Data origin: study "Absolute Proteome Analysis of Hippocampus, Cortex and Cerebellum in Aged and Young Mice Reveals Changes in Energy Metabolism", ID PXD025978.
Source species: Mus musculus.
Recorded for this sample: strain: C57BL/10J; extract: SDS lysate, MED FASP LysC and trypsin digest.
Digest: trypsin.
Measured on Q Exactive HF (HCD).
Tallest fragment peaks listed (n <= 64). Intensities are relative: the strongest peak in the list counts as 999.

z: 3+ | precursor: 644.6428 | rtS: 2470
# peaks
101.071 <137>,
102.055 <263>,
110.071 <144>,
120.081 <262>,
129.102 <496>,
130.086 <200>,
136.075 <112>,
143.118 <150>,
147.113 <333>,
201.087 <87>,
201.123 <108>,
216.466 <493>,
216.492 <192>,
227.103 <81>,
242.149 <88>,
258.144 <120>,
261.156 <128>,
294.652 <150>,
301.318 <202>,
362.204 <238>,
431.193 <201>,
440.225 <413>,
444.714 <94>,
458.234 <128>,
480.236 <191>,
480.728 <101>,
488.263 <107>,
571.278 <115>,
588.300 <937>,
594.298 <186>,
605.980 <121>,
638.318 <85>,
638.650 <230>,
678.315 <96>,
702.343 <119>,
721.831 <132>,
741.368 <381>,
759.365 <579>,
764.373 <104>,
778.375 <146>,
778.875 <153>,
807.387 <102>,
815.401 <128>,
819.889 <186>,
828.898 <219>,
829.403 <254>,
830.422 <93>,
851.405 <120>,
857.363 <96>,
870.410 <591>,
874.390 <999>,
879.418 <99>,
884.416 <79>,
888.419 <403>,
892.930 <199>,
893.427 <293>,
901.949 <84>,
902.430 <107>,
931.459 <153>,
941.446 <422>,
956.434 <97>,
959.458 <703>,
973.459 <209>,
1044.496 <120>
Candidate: ETARPGFEAVDGNPETNK (secure)
Calculated monoisotopic mass: 1930.9021 Da
Precursor error: +2.3 ppm
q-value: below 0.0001
Organism: Mus musculus
Observed mass: 1930.907 Da
Order not fixed by the main ion series: E1-T2, A3-R4, P5-E8, D11-G12, P14-E15
Fragment matches: a(1) (102.06), immonium F (120.08), y(1)-H2O (129.10), y(1)-NH3 (130.09), y(1) (147.11), internal-EA (201.09), internal-PE (227.10), y(2) (261.16), y(5)²⁺ (294.65), y(3) (362.20), internal-PGFE (431.19), b(4)-H2O (440.23), b(8)²⁺ (444.71), b(4) (458.23), b(9)²⁺ (480.24), y(5)-NH3 (571.28), y(5) (588.30), b(6)-H2O (594.30), y(6) (702.34), b(7)-H2O (741.37), y(15)-NH3²⁺ (807.39), y(16)²⁺ (851.41), y(8)-NH3 (857.36), b(8)-H2O (870.41), y(8) (874.39), b(8) (888.42), y(17)-H2O²⁺ (892.93), y(17)-NH3²⁺ (893.43), a(9) (931.46), b(9)-H2O (941.45), y(9)-NH3 (956.43), b(9) (959.46), y(9) (973.46), y(10) (1044.50)